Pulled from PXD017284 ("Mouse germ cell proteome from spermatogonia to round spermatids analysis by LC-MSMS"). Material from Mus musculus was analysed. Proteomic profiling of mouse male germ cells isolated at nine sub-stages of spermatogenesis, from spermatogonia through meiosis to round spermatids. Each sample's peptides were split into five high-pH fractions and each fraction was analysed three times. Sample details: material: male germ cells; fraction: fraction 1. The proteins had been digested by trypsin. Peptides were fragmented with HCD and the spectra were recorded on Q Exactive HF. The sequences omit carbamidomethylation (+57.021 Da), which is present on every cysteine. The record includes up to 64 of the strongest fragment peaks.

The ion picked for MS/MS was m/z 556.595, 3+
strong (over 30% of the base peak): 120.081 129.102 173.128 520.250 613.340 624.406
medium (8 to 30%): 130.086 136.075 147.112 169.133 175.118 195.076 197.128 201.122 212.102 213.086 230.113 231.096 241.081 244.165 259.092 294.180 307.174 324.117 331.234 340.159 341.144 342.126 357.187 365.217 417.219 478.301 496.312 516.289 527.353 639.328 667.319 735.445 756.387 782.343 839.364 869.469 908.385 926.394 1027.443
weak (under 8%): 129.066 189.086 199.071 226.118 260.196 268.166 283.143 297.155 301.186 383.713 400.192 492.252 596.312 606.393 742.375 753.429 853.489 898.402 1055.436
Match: RAEYFDGSEPVQNR (confident)
Mods: none | Chemical formula: C71H106N22O25 | Calculated mass: 1666.7699 Da | Explained intensity: 40% | Protein: Pre-mRNA-splicing factor SYF1 (Xab2, Q9DCD2) | Protein positions: 466-479 | Residues the ladder does not order: R1-E3, Q12-N13
Peak labels: Imm-F = 120.081, Imm-Y = 136.075, y1 = 175.118, y5^2+ = 307.174, b3-NH3 = 340.159, b3 = 357.187, y3-NH3 = 400.192, y3 = 417.219, a4 = 492.252, y4 = 516.289, b4 = 520.250, y5-NH3 = 596.312, y5 = 613.340, b5 = 667.319, y6 = 742.375, b6 = 782.343, b7 = 839.364, a8 = 898.402, b8-H2O = 908.385, b8 = 926.394, a9 = 1027.443, b9 = 1055.436